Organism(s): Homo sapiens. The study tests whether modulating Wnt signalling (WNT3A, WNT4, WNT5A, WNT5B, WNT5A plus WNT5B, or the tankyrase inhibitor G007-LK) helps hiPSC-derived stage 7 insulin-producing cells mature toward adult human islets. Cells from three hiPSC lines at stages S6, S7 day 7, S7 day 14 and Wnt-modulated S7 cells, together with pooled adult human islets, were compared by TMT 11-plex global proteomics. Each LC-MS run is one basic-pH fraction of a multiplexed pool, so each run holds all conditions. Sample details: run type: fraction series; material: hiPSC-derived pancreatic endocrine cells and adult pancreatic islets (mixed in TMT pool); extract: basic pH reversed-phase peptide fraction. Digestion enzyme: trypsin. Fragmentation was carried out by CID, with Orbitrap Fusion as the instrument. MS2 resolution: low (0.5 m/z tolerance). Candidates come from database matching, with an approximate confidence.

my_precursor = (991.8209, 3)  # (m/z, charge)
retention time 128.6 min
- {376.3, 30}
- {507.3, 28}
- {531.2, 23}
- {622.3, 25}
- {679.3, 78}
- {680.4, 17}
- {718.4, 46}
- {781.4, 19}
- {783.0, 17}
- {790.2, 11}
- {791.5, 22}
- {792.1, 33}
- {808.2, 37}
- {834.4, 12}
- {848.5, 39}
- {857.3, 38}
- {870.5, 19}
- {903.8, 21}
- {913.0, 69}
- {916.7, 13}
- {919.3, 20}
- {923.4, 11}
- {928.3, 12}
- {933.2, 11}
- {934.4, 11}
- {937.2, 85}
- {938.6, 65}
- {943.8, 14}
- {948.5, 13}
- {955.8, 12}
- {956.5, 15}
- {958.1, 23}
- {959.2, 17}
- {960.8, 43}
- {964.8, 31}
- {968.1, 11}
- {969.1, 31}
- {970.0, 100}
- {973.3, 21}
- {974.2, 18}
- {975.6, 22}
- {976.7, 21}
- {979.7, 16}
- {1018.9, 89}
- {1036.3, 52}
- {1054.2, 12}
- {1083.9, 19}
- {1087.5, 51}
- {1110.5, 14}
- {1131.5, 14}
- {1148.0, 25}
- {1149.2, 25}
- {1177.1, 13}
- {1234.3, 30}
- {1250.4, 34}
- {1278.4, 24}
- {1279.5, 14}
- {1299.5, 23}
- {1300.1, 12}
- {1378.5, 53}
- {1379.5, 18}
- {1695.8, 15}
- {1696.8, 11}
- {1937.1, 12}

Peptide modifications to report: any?
Yes, as follows: a TMT 6/10/11-plex tag on the N-terminus, oxidation on M12 and a TMT 6/10/11-plex tag on K22.

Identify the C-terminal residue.
Lysine (K).

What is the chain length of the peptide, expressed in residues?
Residues: 22.

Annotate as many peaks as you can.
1018.9 = b16 2+ | 937.2 = y6 | 679.3 = y4 | 913.0 = b14 2+ | 1378.5 = b10 | 1036.3 = y7 | 1087.5 = b8 | 718.4 = b11 2+ | 848.5 = b13 2+ | 857.3 = b6 | 808.2 = y5 | 1250.4 = b9 | 792.1 = b12 2+ | 969.1 = b15 2+ | 376.3 = y1 | 1234.3 = b20 2+ | 507.3 = y2 | 1148.0 = b18 2+ | 622.3 = y3 | 1278.4 = y9 | 958.1 = b7 | 1299.5 = b21 2+ | 531.2 = b3 | 903.8 = b14-H2O 2+ | 919.3 = y6-H2O | 1083.9 = b17 2+ | 1379.5 = b10 isotope | 959.2 = b7 isotope | 680.4 = y4 isotope | 783.0 = b12-H2O 2+ | 1695.8 = b13 | 1131.5 = y8-H2O | 943.8 = y14 2+ | 1696.8 = b13 isotope | 790.2 = y5-H2O

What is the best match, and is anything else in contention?
1. (tmt)-SVDPTQTEYQGM(ox)IEIVEEGDMK(tmt) (secure, 99%)

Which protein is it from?
Cold shock domain-containing protein E1 (CSDE1, O75534), residues 607 to 628.

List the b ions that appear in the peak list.
b3, b6, b7, b8, b9, b10, b11, b12, b13, b14, b15, b16, b17, b18, b20 and b21.

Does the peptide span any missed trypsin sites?
No.

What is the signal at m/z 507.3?
For m/z 507.3, the assignment is y2: the last 2 residues (MK), charge 1+.